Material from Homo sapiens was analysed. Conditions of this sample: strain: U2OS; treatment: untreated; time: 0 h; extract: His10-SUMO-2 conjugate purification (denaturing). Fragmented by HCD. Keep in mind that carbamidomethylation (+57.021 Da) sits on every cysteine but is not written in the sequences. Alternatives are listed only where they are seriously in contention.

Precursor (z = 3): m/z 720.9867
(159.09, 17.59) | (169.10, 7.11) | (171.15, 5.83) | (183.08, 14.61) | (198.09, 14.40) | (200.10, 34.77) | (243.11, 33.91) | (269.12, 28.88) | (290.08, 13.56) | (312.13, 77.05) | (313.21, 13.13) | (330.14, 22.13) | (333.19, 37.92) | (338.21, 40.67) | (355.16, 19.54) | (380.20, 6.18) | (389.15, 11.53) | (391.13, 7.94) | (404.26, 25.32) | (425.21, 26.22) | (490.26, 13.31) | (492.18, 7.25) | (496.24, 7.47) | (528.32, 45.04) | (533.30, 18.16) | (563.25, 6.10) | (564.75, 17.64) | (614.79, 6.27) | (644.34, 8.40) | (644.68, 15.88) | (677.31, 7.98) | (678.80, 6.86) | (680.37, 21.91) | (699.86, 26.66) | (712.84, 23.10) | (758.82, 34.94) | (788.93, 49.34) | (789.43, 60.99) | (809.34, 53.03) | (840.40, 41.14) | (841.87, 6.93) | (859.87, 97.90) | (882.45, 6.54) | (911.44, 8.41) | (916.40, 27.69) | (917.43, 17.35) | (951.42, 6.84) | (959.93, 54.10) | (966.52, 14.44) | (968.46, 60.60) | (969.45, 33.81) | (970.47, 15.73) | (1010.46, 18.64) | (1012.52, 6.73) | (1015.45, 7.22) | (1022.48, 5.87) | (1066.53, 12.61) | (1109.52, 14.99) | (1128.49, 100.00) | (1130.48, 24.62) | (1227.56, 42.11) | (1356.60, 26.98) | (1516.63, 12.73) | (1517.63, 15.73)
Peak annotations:
404.26,y3
533.30,y4
680.37,y5
840.40,y6
911.44,y7
968.46,y8
1128.49,y9
564.75,y9 2+
1227.56,y10
1356.60,y11
678.80,y11 2+
1516.63,y12
758.82,y12 2+
809.34,y13 2+
859.87,y14 2+
916.40,y15 2+
959.93,y16 2+
243.11,b2
330.14,b3
312.13,b3-H2O
425.21,b4-H2O
1015.45,b9-H2O
290.08,internal CE
389.15,internal CEV
391.13,internal TCE
492.18,internal TTCE
1517.63,y12 iso1
Sequence: [Carbamyl]-AQSLTTCEVCGACFETRK, 99%
Calculated monoisotopic mass: 2159.9398 Da; Mass error: -0.7 ppm; Bonds covered: 14 of 17; Protein match: Protein Wiz (WIZ, O95785); Residues: 866-883; Taxon: Homo sapiens; Neutral mass: 2159.938 Da; Order taken from the database: A1-Q2, T16-K18